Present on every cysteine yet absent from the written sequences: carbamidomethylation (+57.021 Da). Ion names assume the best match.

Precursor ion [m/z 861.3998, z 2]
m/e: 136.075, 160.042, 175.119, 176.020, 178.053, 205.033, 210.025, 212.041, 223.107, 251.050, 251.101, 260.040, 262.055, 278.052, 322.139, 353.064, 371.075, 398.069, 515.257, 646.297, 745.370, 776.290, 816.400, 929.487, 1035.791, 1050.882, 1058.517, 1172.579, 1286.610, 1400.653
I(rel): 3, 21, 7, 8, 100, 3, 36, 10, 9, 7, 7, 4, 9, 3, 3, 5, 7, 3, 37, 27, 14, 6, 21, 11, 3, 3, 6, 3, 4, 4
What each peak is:
515.26 y4
646.30 y5
816.40 y7
745.37 y6
929.49 y8
223.11 a2
251.10 b2
175.12 y1
776.29 b7-17
1058.52 y9
1286.61 y11
1400.65 y12
1172.58 y10
322.14 b3
136.08 imm(Y)
Sequences that fit: {"SYANNNELAVMPQDR": "99%"}
Modifications: none
Calculated monoisotopic mass: 1720.7839 Da
Precursor error: +0.7 ppm
Cleavages seen: 11 of 14
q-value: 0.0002
Precursor neutral mass: 1720.785 Da

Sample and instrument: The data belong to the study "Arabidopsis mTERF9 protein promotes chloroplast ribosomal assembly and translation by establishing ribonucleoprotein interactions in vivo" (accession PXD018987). The sample was sourced from Arabidopsis thaliana. The protein sample was treated with trypsin for digestion. Measurements were performed with Q Exactive as the instrument.